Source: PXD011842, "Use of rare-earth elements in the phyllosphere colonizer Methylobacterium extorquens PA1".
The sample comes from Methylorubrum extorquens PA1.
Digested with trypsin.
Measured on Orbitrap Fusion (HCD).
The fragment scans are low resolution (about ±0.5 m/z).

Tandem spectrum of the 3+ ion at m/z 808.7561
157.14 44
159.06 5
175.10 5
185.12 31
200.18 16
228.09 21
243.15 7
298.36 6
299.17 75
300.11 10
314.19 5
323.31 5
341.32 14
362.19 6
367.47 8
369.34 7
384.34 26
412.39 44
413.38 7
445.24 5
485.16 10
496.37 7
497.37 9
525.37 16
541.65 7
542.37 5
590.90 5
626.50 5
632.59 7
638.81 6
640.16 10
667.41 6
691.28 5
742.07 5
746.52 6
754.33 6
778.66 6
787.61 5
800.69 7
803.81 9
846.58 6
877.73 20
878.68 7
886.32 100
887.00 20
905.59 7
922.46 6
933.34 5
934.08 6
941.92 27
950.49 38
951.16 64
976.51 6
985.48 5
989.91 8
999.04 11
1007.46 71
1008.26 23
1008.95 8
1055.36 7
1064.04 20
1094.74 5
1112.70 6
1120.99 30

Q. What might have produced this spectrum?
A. AINLIEPGREANNWTLFYFR
Confidence in the match: 99%

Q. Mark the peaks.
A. 175.10 [y1 +R], 485.16 [y3 +YF], 243.15 [y3++], 846.58 [y6 +TLF], 886.32 [y14++], 950.49 [y15++ +E], 1007.46 [y16++ +I], 1064.04 [y17++ +L], 1120.99 [y18++ +N], 185.12 [b2 +AI], 299.17 [b3 +N], 412.39 [b4 +L], 525.37 [b5 +I], 640.16 [b12++], 384.34 [a4], 497.37 [a5], 157.14 [a2 or y1-H2O], 941.92 [y15-NH3++ or y15-H2O++], 159.06 [imm W], 413.38 [b4 isotope]

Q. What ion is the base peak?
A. What appears at m/z 886.32 is y14++, namely the last 14 residues (PGREANNWTLFYFR), charge 2+.

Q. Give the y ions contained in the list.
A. y1, y3, y6, y14, y15, y16, y17 and y18.

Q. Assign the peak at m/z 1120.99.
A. For m/z 1120.99, the assignment is y18++: the last 18 residues (NLIEPGREANNWTLFYFR), charge 2+.